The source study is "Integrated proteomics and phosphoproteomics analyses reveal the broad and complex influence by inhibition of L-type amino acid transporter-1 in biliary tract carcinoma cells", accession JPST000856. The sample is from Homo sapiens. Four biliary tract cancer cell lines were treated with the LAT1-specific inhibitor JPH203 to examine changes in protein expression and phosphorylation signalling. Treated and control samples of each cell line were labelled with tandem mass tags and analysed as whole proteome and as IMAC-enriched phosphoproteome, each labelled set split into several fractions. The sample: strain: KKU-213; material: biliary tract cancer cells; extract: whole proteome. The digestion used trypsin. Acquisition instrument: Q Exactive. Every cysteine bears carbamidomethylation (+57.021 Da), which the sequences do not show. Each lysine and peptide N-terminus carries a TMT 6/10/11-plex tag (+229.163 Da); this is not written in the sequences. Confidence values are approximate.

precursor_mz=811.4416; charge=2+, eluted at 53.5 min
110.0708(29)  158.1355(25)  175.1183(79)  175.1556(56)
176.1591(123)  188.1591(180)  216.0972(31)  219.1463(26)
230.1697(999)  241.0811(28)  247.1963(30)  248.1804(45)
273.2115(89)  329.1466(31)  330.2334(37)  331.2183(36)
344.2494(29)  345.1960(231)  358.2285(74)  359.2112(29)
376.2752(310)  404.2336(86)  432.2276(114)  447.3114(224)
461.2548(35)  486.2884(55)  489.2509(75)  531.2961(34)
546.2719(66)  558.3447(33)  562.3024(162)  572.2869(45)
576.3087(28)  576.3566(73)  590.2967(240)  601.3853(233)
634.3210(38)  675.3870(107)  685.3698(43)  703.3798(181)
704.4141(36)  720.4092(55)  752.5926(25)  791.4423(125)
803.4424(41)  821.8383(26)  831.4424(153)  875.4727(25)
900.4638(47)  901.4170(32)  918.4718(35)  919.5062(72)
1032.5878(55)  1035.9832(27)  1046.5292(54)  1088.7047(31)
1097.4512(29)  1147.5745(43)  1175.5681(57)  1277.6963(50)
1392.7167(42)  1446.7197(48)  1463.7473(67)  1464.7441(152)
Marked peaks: 376.2752 (y1) | 447.3114 (y2) | 576.3566 (y3) | 704.4141 (y4) | 791.4423 (y5) | 919.5062 (y6) | 1032.5878 (y7) | 1277.6963 (y10) | 345.1960 (b1) | 432.2276 (b2) | 489.2509 (b3) | 590.2967 (b4) | 703.3798 (b5) | 831.4424 (b6) | 918.4718 (b7) | 1046.5292 (b8) | 1175.5681 (b9) | 558.3447 (y3-H2O) | 572.2869 (b4-H2O) | 685.3698 (b5-H2O) | 900.4638 (b7-H2O) | 404.2336 (a2) | 461.2548 (a3) | 562.3024 (a4) | 675.3870 (a5) | 803.4424 (a6) | 1147.5745 (a9) | 216.0972 (internal QS) | 329.1466 (internal QEA) | 230.1697 (tag ion)
Sequence: DSGTLQSQEAK (0.99)
Precursor error: -2.3 ppm
Share of listed intensity explained: 66%
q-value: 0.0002
Order not shown by the fragments: none